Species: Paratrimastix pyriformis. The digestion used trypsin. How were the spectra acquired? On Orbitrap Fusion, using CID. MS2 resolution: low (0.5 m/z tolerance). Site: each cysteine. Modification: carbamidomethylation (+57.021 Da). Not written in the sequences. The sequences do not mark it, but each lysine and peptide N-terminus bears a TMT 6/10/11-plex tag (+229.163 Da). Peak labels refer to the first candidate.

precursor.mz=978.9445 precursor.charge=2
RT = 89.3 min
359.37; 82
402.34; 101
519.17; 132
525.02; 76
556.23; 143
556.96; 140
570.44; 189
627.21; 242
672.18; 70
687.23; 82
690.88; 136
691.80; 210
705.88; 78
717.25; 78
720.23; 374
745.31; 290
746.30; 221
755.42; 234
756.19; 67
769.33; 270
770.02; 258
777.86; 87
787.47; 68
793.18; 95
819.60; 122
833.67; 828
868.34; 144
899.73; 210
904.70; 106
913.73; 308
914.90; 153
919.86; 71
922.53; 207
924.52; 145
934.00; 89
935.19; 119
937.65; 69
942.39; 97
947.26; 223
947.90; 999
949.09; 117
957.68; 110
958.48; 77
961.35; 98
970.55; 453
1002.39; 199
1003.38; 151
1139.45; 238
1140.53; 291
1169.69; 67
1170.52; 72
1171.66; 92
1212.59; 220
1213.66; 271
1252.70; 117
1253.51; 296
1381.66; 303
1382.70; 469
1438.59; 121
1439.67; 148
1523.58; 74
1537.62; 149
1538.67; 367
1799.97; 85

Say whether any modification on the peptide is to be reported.
No.

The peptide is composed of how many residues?
14 residues.

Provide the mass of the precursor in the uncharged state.
Neutral mass = 2 × (m/z − 1.00728) = 1955.874 Da.

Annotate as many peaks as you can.
| m/z | ion |
|---|---|
| 519.17 | y4 or b2 |
| 570.44 | b7++ |
| 687.23 | y6-H2O |
| 717.25 | a4 |
| 720.23 | y12++ or b10++ |
| 745.31 | b4 |
| 769.33 | b11++ |
| 833.67 | b12++ |
| 913.73 | b13++ |
| 1002.39 | b6 |
| 1003.38 | b6 iso1 |
| 1139.45 | b7 |
| 1212.59 | y10 |
| 1381.66 | b9 |
| 1438.59 | y12 or b10 |
| 1537.62 | b11 |

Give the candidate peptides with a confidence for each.
ECPEPCHIEGVQCL, 99%

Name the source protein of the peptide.
Narbonolide/10-deoxymethynolide synthase PikA1 (PAPYR_8948, A0ABQ8U9J5), residues 4795 to 4808.

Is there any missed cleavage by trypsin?
None present.